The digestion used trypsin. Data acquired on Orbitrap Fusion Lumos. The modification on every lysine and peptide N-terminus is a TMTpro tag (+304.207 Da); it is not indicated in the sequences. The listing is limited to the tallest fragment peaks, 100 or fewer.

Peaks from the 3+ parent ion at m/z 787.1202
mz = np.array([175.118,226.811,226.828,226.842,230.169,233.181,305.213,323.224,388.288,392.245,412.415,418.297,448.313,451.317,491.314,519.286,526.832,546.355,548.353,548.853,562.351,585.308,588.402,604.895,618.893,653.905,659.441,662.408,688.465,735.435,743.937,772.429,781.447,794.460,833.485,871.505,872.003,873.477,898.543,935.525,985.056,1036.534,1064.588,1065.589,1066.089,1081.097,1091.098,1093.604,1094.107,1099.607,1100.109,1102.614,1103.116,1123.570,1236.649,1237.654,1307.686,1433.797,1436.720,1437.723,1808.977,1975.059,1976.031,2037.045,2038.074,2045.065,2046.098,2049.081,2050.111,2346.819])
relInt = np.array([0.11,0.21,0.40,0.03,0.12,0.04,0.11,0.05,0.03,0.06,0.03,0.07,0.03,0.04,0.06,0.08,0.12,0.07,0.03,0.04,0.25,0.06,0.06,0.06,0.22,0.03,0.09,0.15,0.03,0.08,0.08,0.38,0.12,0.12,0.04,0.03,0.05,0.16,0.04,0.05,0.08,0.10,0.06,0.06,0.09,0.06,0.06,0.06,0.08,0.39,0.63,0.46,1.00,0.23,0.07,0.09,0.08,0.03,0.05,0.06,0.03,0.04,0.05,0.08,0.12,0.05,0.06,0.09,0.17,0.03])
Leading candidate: SVKEALSYTPGVSVGTR
How sure: 99%
Modified residues: only the fixed ones; Chemical formula: C92[13C]14H177N23[15N]4O32; Calculated mass: 2358.3404 Da; Intensity explained: 35%; Bond coverage: 12 of 16; Precursor neutral mass: 2358.339 Da; Order not shown by the fragments: P10-G11, S13-T16
Fragment matches: 175.12 is y1, 305.21 is intact tag, 392.25 is b1, 491.31 is b2, 519.29 is y5, 526.83 is b4^2+, 562.35 is b5^2+, 618.89 is b6^2+, 662.41 is b7^2+, 735.44 is b8-NH3^2+, 743.94 is b8^2+, 772.43 is y8, 781.45 is p-NH3^3+, 794.46 is b9^2+, 871.51 is b11^2+, 872.00 is b11^2+ 13C, 873.48 is y9, 1036.53 is y10, 1123.57 is y11, 1236.65 is y12, 1237.65 is y12 13C, 1307.69 is y13, 1436.72 is y14, 1437.72 is y14 13C